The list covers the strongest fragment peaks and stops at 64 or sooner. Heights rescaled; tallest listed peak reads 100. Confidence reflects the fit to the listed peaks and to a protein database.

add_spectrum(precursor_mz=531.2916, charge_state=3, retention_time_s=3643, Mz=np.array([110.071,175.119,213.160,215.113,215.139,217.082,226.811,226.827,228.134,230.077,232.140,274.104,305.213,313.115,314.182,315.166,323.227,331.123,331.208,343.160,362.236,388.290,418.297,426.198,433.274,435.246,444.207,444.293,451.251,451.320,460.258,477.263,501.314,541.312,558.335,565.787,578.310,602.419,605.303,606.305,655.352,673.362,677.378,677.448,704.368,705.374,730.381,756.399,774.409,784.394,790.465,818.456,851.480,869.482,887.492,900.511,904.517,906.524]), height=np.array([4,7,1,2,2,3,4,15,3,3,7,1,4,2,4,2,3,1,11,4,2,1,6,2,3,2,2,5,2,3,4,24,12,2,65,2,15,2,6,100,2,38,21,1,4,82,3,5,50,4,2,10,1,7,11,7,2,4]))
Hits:
  [+304.2071]-GDEVLTN[+0.9840]GGLVGR - 99%
Modified residues: a TMTpro tag on the N-terminus and deamidation on N7
Molecular formula: C61[13C]7H115N17[15N]2O24
Calculated monoisotopic mass: 1590.8538 Da
Mass error: -0.5 ppm
Matched intensity: 85%
Observed mass: 1590.853 Da
Annotated peaks:
606.305	b3
705.374	b4
558.335	y6
774.409	y8
673.362	y7
477.263	b2
677.378	a4
578.310	a3
501.314	y5
887.492	y9
331.208	y3
818.456	b5
175.119	y1
869.482	y9-H2O
232.140	y2
756.399	y8-H2O
444.293	y4
305.213	tag ion
343.160	int. N[+0.9840]GGL
314.182	y3-NH3
217.082	int. TN[+0.9840]
228.134	int. GGL
230.077	int. N[+0.9840]GG
215.139	int. LT
215.113	y2-NH3
435.246	y9-H2O^2
541.312	y6-NH3
362.236	b1
790.465	a5
274.104	int. TN[+0.9840]G
213.160	int. VL
331.123	int. TN[+0.9840]GG

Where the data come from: Protein cleavage by trypsin. Spectrometer: Orbitrap Fusion Lumos.